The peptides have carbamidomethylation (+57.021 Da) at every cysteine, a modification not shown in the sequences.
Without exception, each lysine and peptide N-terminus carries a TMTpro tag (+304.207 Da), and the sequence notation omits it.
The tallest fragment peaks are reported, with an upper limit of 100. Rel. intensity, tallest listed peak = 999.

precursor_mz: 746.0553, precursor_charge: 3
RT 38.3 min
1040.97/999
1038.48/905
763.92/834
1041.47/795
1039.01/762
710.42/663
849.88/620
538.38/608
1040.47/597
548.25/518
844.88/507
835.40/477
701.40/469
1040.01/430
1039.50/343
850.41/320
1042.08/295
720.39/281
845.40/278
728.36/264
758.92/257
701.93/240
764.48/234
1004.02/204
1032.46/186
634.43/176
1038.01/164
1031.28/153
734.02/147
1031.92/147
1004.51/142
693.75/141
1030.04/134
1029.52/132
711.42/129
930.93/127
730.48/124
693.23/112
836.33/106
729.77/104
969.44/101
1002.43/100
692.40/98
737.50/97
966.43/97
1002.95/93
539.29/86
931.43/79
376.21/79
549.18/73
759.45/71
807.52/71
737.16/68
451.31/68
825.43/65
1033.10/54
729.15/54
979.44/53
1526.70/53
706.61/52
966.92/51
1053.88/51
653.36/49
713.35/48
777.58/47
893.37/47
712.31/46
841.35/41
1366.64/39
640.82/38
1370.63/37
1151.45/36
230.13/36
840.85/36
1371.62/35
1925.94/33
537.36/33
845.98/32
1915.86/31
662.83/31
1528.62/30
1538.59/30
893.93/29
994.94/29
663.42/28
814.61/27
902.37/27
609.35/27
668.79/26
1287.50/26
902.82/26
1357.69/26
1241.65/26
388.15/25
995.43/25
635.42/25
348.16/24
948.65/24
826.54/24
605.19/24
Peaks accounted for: {"y1+ +K": 451.31, "y2+ +S": 538.38, "y3+ +D": 653.36, "y4+ +G": 710.42, "y5+ +D": 825.43, "y7+ +GS": 969.44, "y8++ +K": 701.40, "y9++ +D": 758.92, "y11++ +GD": 844.88, "y12++ +D": 902.37, "y13++ +G": 930.93, "b1+ +A": 376.21, "b3+ +GD": 548.25, "b4+ +G": 605.19, "b5+ +D": 720.39, "b6+ +D": 835.40, "b7++ +K": 634.43, "b8++ +G": 662.83, "b9++ +S": 706.61, "b10+ +D": 1526.70, "b10++": 763.92, "b12++ +GD": 849.88, "y2+ M+1": 539.29, "b3+ M+1": 549.18, "y4+ M+1": 711.42, "y5+ M+1": 826.54, "b6+ M+1": 836.33}
Putative peptide: AGDGDDKGSDGDSK, probability 99%
Modifications: only the fixed ones
Calculated mass: 2235.1437 Da
Intensity explained: 38%
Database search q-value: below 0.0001
Species: Streptomyces formicae

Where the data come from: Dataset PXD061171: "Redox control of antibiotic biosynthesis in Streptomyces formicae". Sample source (organism): Streptomyces formicae. Conditions of this sample: material: whole-cell biomass; medium: SFM agar; time: 5 days growth. Cleavage enzyme: trypsin. Fragmentation: CID; instrument: Orbitrap Eclipse. The fragment scans are low resolution (about ±0.5 m/z).